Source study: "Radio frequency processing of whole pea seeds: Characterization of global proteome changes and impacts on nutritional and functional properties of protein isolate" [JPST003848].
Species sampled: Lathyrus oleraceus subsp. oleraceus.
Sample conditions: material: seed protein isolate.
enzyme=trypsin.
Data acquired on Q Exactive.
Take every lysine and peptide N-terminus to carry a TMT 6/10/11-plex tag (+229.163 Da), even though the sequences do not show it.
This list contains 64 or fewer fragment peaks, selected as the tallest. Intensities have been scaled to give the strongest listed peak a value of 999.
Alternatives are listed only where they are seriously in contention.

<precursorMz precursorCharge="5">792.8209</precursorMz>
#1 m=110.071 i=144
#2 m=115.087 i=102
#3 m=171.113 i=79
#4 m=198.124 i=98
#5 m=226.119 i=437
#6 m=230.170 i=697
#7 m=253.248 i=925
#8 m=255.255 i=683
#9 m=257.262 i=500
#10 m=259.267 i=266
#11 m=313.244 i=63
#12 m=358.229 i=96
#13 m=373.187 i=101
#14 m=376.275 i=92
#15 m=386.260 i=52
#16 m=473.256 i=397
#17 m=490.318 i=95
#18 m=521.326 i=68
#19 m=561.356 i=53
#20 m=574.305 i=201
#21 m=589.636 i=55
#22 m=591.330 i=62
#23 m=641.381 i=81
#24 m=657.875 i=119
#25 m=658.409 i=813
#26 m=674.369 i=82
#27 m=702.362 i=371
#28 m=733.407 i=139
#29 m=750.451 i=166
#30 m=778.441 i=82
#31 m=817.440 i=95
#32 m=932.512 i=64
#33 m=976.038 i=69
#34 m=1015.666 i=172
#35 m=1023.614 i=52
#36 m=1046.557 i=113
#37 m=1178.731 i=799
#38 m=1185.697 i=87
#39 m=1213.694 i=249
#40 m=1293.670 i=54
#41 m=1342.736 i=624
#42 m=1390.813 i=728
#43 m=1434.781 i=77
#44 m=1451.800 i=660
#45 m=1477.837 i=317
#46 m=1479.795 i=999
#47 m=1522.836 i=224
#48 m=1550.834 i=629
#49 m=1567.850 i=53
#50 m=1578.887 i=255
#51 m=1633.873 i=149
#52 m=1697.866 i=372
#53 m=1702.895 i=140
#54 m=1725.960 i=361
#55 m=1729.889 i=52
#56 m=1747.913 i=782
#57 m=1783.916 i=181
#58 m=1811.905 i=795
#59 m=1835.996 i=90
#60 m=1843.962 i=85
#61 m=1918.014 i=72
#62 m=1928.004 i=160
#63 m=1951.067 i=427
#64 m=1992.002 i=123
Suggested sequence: QDTQPGKEHAM[Oxidation]NPTPQFTSPDYKPANK, confident, 99%
Chemical formula: C163[13C]16H279N41[15N]4O53S
Explained intensity: 76%
Cleavages seen: 21 of 26
From protein: NADPH-dependent aldehyde reductase 1 (KIW84_030484, A0A9D4XPH4)
Position in protein: 13-39
Taxon: Pisum sativum
Neutral mass: 3959.068 Da
Residues whose order the peaks leave open: P5-K7, P13-T14, P15-Q16, P20-D21
Fragment annotation: 376.275 y1, 490.318 y2, 561.356 y3, 658.409 y4, 1015.666 y5, 1178.731 y6, 1390.813 y8, 1477.837 y9, 1578.887 y10, 1725.960 y11, 1951.067 y13, 976.038 y13^2, 358.229 b1, 473.256 b2, 574.305 b3, 702.362 b4, 1213.694 b7, 1342.736 b8, 1479.795 b9, 1550.834 b10, 1697.866 b11, 1811.905 b12, 641.381 y4-NH3, 1835.996 y12-H2O, 1633.873 b11-CH4SO, 1747.913 b12-CH4SO, 1992.002 b14-H2O, 674.369 a4, 1185.697 a7, 1451.800 a9, 1522.836 a10, 1783.916 a12, 198.124 int(QP-CO), 226.119 int(QP), 373.187 int(PQF), 521.326 int(YK), 733.407 int(PDYK), 778.441 int(PGKEH), 110.071 imm(H), 230.170 cleaved tag